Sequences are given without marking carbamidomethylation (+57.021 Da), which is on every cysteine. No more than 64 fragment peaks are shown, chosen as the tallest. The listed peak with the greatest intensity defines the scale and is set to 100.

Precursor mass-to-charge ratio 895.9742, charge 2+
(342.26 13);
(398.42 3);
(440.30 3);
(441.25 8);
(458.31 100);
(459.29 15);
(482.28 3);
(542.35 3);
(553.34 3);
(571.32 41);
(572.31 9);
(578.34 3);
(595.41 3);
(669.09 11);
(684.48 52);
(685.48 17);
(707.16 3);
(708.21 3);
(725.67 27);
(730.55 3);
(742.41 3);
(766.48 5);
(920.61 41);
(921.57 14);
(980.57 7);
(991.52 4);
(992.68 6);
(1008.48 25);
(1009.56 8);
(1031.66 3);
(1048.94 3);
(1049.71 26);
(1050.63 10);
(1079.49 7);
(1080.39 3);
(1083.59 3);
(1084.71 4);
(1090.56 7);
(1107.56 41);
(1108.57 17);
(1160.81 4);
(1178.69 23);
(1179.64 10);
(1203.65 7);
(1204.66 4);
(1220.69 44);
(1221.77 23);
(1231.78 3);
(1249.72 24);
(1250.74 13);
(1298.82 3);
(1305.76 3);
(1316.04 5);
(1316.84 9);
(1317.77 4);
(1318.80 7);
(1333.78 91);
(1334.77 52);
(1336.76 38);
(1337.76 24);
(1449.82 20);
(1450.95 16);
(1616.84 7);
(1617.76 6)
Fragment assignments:
458.31: y4
571.32: y5 +I
684.48: y6 +I
920.61: y8 +HV
1049.71: y9 +E
1178.69: y10 +E
1249.72: y11 +A
1336.76: y12 +S
669.09: y12²⁺
1449.82: y13 +L
725.67: y13²⁺
342.26: b3 +NNI
542.35: b5 +LS
742.41: b7 +AE
1008.48: b9 +EH
1107.56: b10 +V
1220.69: b11 +I
1333.78: b12 +I
1616.84: b15 +PAD
440.30: y4-H2O
441.25: y4-NH3
553.34: y5-H2O
766.48: y7-NH3
1031.66: y9-H2O
1160.81: y10-H2O
1231.78: y11-H2O
1318.80: y12-H2O
595.41: b6-H2O
991.52: b9-NH3
1090.56: b10-NH3
1203.65: b11-NH3
1316.84: b12-NH3
980.57: a9
1305.76: a12
459.29: y4+i
572.31: y5+i
685.48: y6+i
921.57: y8+i
1009.56: b9+i
1050.63: y9+i
1108.57: b10+i
1179.64: y10+i
1204.66: b11-NH3+i
1221.77: b11+i
1250.74: y11+i
1317.77: b12-NH3+i
1334.77: b12+i
1337.76: y12+i
1450.95: y13+i
1617.76: b15+i
Matches:
- NNILSAEEHVIIPADR (very strong, 99%)
Modifications: none; Molecular formula: C77H127N23O26; Theoretical neutral mass: 1789.9323 Da; Matched intensity: 95%; Backbone bonds with an ion: 11 of 15; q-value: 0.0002; Protein match: Fused isobutyryl-CoA mutase (icmF, Q6MLZ8); Location: 417-432; Species: Bdellovibrio bacteriovorus; Residues whose order the peaks leave open: N1-I3, P13-D15

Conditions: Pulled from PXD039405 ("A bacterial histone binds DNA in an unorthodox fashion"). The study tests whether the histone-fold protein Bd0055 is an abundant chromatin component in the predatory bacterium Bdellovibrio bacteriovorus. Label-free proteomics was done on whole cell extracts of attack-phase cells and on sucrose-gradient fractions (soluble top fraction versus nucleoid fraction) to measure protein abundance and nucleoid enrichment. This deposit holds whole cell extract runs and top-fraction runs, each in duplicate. Sample conditions: organism: Bdellovibrio bacteriovorus; material: cells; extract: sucrose gradient top fraction (soluble cytosolic proteins); method: LTQ Orbitrap Velos, CID, 120 min stepped gradient. Digestion protease: trypsin. MS2 fragmentation method: CID. Fragments were measured at unit resolution, so match them within 0.5 m/z.